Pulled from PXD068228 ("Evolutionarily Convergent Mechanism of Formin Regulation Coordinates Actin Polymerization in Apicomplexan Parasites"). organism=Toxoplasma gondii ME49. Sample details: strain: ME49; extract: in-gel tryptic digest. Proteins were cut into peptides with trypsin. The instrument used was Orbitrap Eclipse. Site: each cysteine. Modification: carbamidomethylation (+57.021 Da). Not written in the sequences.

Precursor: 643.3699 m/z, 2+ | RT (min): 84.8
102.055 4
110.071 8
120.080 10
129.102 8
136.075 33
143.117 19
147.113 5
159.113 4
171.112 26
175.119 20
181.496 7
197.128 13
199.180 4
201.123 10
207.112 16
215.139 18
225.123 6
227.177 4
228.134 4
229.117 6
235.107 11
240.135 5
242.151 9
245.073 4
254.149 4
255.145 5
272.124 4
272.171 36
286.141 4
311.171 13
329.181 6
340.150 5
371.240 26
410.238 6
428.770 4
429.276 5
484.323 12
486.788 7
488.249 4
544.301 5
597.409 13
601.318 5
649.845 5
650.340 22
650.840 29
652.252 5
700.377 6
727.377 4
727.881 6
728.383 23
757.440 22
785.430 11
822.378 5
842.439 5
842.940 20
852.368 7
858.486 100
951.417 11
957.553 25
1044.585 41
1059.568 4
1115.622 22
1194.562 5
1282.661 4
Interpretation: GLASVTCLLVPR
Assignment confidence: firm
Runners-up: none found
Mods: only the fixed ones | Formula: C56H100N16O16S | Explained intensity: 54% | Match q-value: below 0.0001 | Protein match: SAC3/GANP/THP3 conserved domain-containing protein (TGME49_211700, A0A125YXH3) | Species: Toxoplasma gondii | Neutral mass: 1284.725 Da | Residues whose order the peaks leave open: G1-L2
Matched peaks: 143.117 a2 | 171.112 b2 | 175.119 y1 | 197.128 int. VP | 199.180 int. LL-CO | 201.123 int. VT | 227.177 int. LL | 242.151 b3 | 255.145 y2-NH3 | 272.171 y2 | 311.171 b4-H2O | 329.181 b4 | 371.240 y3 | 410.238 b5-H2O | 484.323 y4 | 488.249 int. TCLL | 597.409 y5 | 757.440 y6 | 858.486 y7 | 957.553 y8 | 1044.585 y9 | 1115.622 y10